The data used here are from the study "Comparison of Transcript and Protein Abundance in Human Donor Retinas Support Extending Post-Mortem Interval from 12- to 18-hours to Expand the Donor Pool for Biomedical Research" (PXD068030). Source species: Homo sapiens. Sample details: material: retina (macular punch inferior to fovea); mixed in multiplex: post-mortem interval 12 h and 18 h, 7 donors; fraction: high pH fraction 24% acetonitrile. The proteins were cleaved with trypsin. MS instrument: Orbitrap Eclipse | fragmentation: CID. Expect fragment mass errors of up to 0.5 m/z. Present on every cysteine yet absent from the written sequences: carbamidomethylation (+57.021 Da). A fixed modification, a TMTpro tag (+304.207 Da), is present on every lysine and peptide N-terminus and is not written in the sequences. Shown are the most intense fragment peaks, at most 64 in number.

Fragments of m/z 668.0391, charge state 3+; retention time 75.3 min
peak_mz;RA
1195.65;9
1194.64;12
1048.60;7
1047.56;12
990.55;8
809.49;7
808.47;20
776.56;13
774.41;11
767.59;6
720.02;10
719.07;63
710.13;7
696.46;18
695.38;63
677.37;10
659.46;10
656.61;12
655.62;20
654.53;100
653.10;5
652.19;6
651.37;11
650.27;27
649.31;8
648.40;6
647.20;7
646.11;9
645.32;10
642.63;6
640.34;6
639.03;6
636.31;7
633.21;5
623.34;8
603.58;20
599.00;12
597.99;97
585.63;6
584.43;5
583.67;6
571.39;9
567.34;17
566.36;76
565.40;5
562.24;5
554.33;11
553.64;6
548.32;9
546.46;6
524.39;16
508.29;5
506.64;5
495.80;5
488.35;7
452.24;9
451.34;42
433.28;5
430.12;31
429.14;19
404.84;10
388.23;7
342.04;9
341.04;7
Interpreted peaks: y4 2+ 404.84, y1 451.34, y1 M+1 452.24, b6 2+ 495.80, b7 2+ 524.39, b2 546.46, y2-H2O 548.32, y2 566.36, y2 M+1 567.34, y7 2+ 571.39, b8 2+ 597.99, b9-H2O 2+ 645.32, b9 2+ 654.53, b3 659.46, y3-H2O 677.37, y3 695.38, y3 M+1 696.46, b10 2+ 719.07, b11-H2O 2+ 767.59, b4 774.41, b11 2+ or y11-H2O 2+ 776.56, y4 808.47, y4 M+1 809.49, b6 990.55, b7 1047.56, b7 M+1 1048.60, b8 1194.64, b8 M+1 1195.65
Suggested sequence: QLLDSEGFLEDK
Confidence: near certain, 99%
Modified residues: only the fixed ones
Elemental formula: C77[13C]14H146N16[15N]4O29
Explained intensity: 67%
Cleavages seen: 10 of 11
Protein match: TBC1 domain family member 9B (TBC1D9B, Q66K14)
Location: 251-262
Protein's organism: Homo sapiens
Neutral mass: 2001.095 Da